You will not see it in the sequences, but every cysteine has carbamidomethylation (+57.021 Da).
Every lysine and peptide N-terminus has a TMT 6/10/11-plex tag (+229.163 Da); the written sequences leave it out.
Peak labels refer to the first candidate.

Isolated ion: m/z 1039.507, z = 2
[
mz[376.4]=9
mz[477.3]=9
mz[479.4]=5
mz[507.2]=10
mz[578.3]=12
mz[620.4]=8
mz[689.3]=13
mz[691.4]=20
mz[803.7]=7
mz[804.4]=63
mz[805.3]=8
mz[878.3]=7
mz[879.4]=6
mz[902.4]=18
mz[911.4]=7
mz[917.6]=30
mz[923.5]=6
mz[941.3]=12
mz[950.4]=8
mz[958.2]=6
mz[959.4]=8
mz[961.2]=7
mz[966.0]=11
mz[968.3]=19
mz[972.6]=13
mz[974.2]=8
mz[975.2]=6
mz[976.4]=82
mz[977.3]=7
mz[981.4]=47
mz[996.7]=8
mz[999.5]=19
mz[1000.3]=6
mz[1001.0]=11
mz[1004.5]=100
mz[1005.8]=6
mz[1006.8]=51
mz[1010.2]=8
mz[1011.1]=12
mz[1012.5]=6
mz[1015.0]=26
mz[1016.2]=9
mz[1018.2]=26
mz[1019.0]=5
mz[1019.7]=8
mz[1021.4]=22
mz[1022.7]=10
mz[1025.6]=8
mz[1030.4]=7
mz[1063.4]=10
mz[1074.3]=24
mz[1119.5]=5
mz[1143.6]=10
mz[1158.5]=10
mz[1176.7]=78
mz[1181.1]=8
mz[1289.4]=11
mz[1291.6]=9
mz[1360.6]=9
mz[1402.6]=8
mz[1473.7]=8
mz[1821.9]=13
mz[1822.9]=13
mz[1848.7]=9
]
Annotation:
376.4: y1 +K
477.3: y2 +T
578.3: y3 +T
691.4: y4 +L
917.6: y6 +PE
1004.5: y7 +S
1119.5: y8 +D
1176.7: y9 +G
1291.6: y10 +D
507.2: b3 +GGY
620.4: b4 +L
902.4: b6 +S[+79.9663]D
959.4: b7 +G
1074.3: b8 +D
1158.5: y9-H2O
1360.6: y11-H3PO4
1473.7: y12-H3PO4
689.3: b5-H3PO4
804.4: b6-H3PO4
941.3: b7-H2O
976.4: b8-H3PO4
1063.4: b9-H3PO4
1143.6: b9-H2O
1289.4: b11-H3PO4
1402.6: b12-H3PO4
479.4: a3
1030.4: prec-H2O²⁺
805.3: b6-H3PO4+i
977.3: b8-H3PO4+i
Likeliest peptide: GGYLS[+79.9663]DGDSPELTTK (secure)
PTMs: phosphorylation on S5
Explained intensity: 58%
Cleavages seen: 11 of 14
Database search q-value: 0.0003
From protein: Rho GTPase-activating protein SYDE2 (SYDE2, Q5VT97)
Protein positions: 618-632
Observed mass: 2076.999 Da
Order not shown by the fragments: G1-Y3, P10-E11

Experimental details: Origin (species): Homo sapiens. Sample conditions: strain: HEK293T; material: cells; extract: phosphopeptide enrichment (Fe-NTA); fraction: 4. Proteolytic enzyme: trypsin. Fragmentation: CID; instrument: Orbitrap Fusion Lumos. Fragment masses are of low resolution, good to about 0.5 m/z.